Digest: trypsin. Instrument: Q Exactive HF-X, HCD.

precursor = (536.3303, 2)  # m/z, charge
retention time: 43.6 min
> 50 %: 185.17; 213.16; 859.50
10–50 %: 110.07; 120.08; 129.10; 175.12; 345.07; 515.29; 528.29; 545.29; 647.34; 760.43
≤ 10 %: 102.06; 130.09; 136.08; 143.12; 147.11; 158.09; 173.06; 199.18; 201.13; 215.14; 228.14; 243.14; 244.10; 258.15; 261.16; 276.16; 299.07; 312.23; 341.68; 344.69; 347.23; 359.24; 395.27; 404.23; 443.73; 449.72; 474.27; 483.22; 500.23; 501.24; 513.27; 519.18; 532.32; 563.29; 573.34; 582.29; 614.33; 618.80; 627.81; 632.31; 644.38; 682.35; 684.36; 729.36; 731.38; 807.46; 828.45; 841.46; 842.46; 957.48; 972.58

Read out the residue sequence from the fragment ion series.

The precursor appears at m/z 536.3303 with charge 2+; its neutral mass is 1070.646 Da.

The y series goes from the C-terminus, and its starting value is water plus a proton (19.018):
y1 147.11: +128.09 = K
y3 347.23: +200.12 = a gap that fits L/I + S, or T + V (order open)
y5 532.32: +185.09 = a gap that fits A + N, or G + Q (order open)
y6 647.34: +115.02 = D
y7 760.43: +113.09 = L/I
y8 859.50: +99.07 = V
y9 972.58: +113.08 = L/I
Gap from the last y ion to MH+: 99.07 = V

From the N-terminus, the b series, with one proton (1.007) as its origin:
b2 213.16: +212.15 = a gap that fits L/I + V (order open)
b3 312.23: +99.07 = V

The steps fix VLVLD[185.09][200.12]K, where a mass stands for residues that they leave open. L stands for leucine or isoleucine, which have the same mass.

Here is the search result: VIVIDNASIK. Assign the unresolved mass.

Gap 185.09 -> NA (185.080)
Gap 200.12 -> SI (200.116)
The peptide's calculated mass is 1070.634 Da.

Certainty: near certain
Fragment assignments: 185.17 is a2, 859.50 is y8, 213.16 is b2, 760.43 is y7, 129.10 is y1-H2O, 647.34 is y6, 515.29 is y5-NH3, 147.11 is y1, 532.32 is y5, 347.23 is y3, 312.23 is b3, 201.13 is SI internal, 972.58 is y9, 130.09 is y1-NH3, 258.15 is y5-NH3(2+)